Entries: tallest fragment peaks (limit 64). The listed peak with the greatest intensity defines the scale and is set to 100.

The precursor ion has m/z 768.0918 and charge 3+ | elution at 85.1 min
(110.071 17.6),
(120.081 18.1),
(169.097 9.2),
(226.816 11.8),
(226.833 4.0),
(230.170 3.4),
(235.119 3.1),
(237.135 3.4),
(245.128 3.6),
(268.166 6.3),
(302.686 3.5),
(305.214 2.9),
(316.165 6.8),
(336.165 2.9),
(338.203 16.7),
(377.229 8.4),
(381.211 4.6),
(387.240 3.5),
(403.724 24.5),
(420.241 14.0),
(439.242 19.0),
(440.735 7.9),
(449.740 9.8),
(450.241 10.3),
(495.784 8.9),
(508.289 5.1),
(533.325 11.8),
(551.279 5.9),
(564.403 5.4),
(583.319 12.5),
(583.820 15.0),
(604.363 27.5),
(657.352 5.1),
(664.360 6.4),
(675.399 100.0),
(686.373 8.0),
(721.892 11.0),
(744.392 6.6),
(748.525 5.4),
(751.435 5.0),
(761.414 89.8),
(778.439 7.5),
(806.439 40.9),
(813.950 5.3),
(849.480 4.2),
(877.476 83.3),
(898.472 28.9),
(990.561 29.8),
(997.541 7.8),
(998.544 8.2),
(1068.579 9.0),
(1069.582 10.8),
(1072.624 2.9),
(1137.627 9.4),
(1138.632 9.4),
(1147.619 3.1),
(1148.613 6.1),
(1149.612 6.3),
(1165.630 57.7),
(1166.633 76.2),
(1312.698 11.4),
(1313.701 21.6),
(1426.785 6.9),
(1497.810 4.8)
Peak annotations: 551.279 is y5, 664.360 is y6, 761.414 is y7, 381.211 is y7(2+), 898.472 is y8, 449.740 is y8(2+), 997.541 is y9, 1068.579 is y10, 1165.630 is y11, 583.319 is y11(2+), 1312.698 is y12, 420.241 is b1, 533.325 is b2, 604.363 is b3, 675.399 is b4, 806.439 is b5, 877.476 is b6, 990.561 is b7, 1137.627 is b8, 744.392 is y7-NH3, 440.735 is y8-H2O(2+), 1147.619 is y11-H2O, 1148.613 is y11-NH3, 849.480 is a6, 169.097 is PA internal, 235.119 is HP internal, 237.135 is VH internal, 245.128 is FP internal, 268.166 is PAV internal, 316.165 is FPA internal, 110.071 is imm H, 120.081 is imm F, 305.214 is tag ion, 450.241 is y8(2+) isotope, 583.820 is y11(2+) isotope, 998.544 is y9 isotope, 1069.582 is y10 isotope, 1138.632 is b8 isotope, 1149.612 is y11-NH3 isotope, 1166.633 is y11 isotope
Peptide: (+304.21)-DIAAMAIFPAVHPLTSTSR (very strong)
Modifications: a TMTpro tag on the N-terminus; Elemental formula: C97[13C]7H169N25[15N]2O29S; Precursor error: +2.6 ppm; Share of listed intensity explained: 80%; Cleavages seen: 14 of 18; From protein: ATP synthase subunit beta (atpD, Q6MGM7); Location: 331-349; Taxon: Bdellovibrio bacteriovorus

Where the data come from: This sample is of Bdellovibrio bacteriovorus HD100 origin. The protease used was trypsin. Acquired on Orbitrap Fusion Lumos.